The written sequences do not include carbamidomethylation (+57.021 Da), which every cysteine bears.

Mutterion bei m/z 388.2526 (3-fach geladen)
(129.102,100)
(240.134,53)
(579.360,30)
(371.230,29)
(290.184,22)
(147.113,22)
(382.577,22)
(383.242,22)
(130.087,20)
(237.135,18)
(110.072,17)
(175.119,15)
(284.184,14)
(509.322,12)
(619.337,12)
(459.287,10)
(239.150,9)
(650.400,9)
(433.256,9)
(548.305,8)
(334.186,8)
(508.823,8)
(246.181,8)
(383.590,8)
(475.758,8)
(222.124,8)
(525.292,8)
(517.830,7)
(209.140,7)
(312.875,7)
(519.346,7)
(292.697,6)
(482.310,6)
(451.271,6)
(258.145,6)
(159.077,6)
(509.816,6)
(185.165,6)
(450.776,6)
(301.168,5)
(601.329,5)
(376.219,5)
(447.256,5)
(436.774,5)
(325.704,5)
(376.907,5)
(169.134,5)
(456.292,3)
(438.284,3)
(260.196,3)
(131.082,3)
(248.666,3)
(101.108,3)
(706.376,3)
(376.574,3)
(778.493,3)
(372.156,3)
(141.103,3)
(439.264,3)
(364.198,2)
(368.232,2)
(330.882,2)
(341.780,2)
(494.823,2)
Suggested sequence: KQKKAPVHVK, probability 0.99
Modifications: none
Formula: C53H95N17O12
Calculated monoisotopic mass: 1161.7346 Da
Precursor mass error: +1.2 ppm
From protein: Bifunctional glutamate/proline--tRNA ligase (EPRS1, P07814)
Position in protein: 139-148
Observed mass: 1161.736 Da
Peaks accounted for:
- 101.108: a1
- 110.072: imm(H)
- 129.102: y1-H2O
- 130.087: y1-NH3
- 147.113: y1
- 209.140: int VH-CO
- 237.135: int VH
- 239.150: b2-H2O
- 240.134: b2-NH3
- 246.181: y2
- 248.666: b4-NH3²⁺
- 284.184: b5-NH3²⁺
- 290.184: y5²⁺
- 292.697: b5²⁺
- 325.704: y6²⁺
- 334.186: int PVH
- 368.232: b3-NH3
- 382.577: parent-NH3³⁺
- 383.242: y3
- 433.256: int PVHV
- 450.776: b8-NH3²⁺
- 456.292: int QKKA
- 459.287: b8²⁺
- 482.310: y4
- 508.823: b9²⁺
- 517.830: y9²⁺
- 579.360: y5
- 650.400: y6
- 778.493: y7

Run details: Species: Homo sapiens. Experimental condition: strain: SUP-B15; material: cells; extract: HLA class I bound peptides (immunoprecipitation); method: Q Exactive. Fragmented using HCD.